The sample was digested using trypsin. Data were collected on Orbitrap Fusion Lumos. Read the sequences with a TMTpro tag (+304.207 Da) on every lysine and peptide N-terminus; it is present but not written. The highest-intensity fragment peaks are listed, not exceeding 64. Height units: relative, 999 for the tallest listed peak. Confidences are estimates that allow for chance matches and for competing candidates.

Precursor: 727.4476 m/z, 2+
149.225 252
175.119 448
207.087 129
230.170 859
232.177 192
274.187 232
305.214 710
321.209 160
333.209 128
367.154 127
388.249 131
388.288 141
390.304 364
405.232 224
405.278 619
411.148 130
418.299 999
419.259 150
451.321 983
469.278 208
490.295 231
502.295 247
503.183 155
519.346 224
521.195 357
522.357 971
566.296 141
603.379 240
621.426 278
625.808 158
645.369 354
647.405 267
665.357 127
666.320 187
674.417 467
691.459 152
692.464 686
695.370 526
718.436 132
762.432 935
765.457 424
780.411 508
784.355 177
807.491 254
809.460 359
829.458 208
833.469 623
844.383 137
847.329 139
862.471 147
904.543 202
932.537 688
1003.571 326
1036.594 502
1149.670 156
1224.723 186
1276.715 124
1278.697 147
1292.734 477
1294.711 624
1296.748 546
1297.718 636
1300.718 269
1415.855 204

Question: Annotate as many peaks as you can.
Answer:
418.30 b1
451.32 y1
522.36 y2
762.43 b4
305.21 cleaved tag
932.54 b6
692.46 y4
833.47 b5
1036.59 y7
390.30 a1
1003.57 b7
621.43 y3
647.41 b3
807.49 y5
519.35 b2
904.54 a6
718.44 parent-H2O++

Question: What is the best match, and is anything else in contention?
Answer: LTQDAVAK [99%]

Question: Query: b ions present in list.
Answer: b1, b2, b3, b4, b5, b6 and b7.

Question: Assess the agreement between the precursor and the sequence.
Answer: The calculated m/z is 727.4471, so the error is +0.6 ppm.